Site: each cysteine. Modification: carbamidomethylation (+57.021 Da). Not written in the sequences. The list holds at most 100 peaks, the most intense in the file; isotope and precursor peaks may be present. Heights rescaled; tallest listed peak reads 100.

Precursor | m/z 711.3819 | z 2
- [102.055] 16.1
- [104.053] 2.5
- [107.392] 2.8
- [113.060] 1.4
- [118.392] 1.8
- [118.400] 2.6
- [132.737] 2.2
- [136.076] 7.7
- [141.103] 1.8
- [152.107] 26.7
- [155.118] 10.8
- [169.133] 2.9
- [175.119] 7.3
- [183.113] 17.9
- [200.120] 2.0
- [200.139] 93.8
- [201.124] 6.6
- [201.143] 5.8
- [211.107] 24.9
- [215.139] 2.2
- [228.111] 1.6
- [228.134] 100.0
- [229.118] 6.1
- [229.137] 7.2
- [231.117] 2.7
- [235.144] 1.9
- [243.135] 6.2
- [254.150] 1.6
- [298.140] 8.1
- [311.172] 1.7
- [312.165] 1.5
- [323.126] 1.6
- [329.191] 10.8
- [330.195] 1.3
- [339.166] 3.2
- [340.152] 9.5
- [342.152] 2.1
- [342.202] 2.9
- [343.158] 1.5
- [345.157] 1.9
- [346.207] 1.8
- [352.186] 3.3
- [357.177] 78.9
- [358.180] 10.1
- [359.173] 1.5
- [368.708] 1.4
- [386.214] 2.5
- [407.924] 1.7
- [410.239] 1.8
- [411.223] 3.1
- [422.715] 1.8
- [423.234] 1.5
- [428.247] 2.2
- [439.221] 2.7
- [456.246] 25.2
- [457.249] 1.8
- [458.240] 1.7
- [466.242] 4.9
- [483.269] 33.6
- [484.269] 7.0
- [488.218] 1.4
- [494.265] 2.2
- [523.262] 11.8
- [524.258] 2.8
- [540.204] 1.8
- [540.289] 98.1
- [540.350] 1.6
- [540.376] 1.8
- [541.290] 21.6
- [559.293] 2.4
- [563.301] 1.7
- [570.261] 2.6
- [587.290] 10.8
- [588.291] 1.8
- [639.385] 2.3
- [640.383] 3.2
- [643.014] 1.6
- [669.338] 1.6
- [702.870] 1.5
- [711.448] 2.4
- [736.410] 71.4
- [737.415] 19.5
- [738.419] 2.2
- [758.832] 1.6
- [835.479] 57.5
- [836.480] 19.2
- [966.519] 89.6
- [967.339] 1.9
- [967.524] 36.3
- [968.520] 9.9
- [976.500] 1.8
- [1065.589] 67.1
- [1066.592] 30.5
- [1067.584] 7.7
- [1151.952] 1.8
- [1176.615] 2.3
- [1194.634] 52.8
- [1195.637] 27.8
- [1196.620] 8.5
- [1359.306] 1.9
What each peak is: y1+ +R = 175.12; y3+ +PG = 329.19; y4+ +G = 386.21; y5+ +P = 483.27; y6+ +G = 540.29; y7+ +K(cr) = 736.41; y7++ = 368.71; y8+ +V = 835.48; y9+ +M = 966.52; y10+ +V = 1065.59; y11+ +E = 1194.63; b2+ +NL = 228.13; b3+ +E = 357.18; b4+ +V = 456.25; b5+ +M = 587.29; y3-NH3+ = 312.17; y5-NH3+ = 466.24; y6-NH3+ = 523.26; y11-H2O+ = 1176.62; b2-NH3+ = 211.11; b3-H2O+ = 339.17; b3-NH3+ = 340.15; b4-NH3+ = 439.22; b5-NH3+ = 570.26; a2+ = 200.14; a5+ = 559.29; precursor-NH3++ = 702.87; internal EV-CO = 201.12; internal LE-CO = 215.14; internal EV = 229.12; internal VM = 231.12; internal LE = 243.14; internal K(cr)G = 254.15; internal LEV = 342.20; imm E = 102.06; imm M = 104.05; a2+ M+1 = 201.14; b2+ M+1 = 229.14; y3+ M+1 = 330.20; b3+ M+1 = 358.18; b4+ M+1 = 457.25; y5+ M+1 = 484.27; y6+ M+1 = 541.29; b5+ M+1 = 588.29; y7+ M+1 = 737.42; y7+ M+2 = 738.42; y8+ M+1 = 836.48; y9+ M+1 = 967.52; y9+ M+2 = 968.52; y10+ M+1 = 1066.59; y11+ M+1 = 1195.64
Possible identities:
1. NLEVMVK(cr)GPGPGR	very strong, 99%
PTMs: crotonylation on K7; Share of listed intensity explained: 87%

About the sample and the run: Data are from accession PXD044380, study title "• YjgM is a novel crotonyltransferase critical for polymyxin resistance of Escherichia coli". The sample was taken from Escherichia coli. Whole-cell protein digested with trypsin; crotonyl-lysine peptides enriched with anti-crotonyl resin; nanoLC on a 15 cm C18 column with a 40 min gradient; NSI Q Exactive Plus MS/MS. Experimental condition: material: whole-cell protein; genotype: wild type; extract: crotonyl-lysine peptide enrichment. The protease here was trypsin. MS2 fragmentation method: HCD.